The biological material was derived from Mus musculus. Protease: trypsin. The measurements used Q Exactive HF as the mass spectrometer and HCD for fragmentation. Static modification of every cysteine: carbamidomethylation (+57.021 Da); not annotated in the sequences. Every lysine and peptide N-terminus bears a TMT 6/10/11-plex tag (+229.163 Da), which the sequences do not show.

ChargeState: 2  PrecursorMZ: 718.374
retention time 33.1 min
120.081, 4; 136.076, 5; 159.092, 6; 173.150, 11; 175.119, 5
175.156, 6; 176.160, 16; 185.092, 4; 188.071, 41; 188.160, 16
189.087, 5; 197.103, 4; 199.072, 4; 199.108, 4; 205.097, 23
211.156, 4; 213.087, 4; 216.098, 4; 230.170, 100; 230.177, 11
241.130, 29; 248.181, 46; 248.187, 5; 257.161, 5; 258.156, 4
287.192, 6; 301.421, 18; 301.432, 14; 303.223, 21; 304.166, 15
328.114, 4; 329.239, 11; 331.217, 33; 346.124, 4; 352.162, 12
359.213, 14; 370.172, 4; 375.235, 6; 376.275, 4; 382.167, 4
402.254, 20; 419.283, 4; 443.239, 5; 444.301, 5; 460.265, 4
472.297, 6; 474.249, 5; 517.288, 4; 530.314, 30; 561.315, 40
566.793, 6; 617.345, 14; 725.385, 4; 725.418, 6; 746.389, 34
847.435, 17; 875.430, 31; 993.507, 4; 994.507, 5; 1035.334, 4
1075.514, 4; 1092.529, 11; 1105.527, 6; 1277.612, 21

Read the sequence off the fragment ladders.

The neutral mass is 1434.733 Da for the 2+ precursor at m/z 718.374.

Series: y; read from: C-terminus; start: water plus a proton (19.018):
y1 205.097: +186.079 = W
y2 304.166: +99.069 = V
y3 460.265: +156.099 = R
y4 561.315: +101.050 = T
y(n) 1105.527: +544.212 = an open gap
Remainder from the last y ion to MH+: 330.21 = T with the terminal +229.16

b ions in order from the N-terminus, measured from a proton (1.007):
b1 331.217: +330.210 = T with the terminal +229.16
b2 402.254: +71.037 = A
b3 530.314: +128.060 = Q
b4 617.345: +87.031 = S
b5 746.389: +129.044 = E
b6 875.430: +129.041 = E

The match is TAQSEETRVW (calculated mass 1434.731 Da).

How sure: confident, 99%
Peak identities:
205.10 y1
304.17 y2
460.27 y3
561.32 y4
1105.53 y9
331.22 b1
402.25 b2
530.31 b3
617.35 b4
746.39 b5
875.43 b6
566.79 b8^2
443.24 y3-NH3
303.22 a1
847.44 a6
328.11 internal SEE-H2O
346.12 internal SEE
159.09 W immonium
230.17 intact tag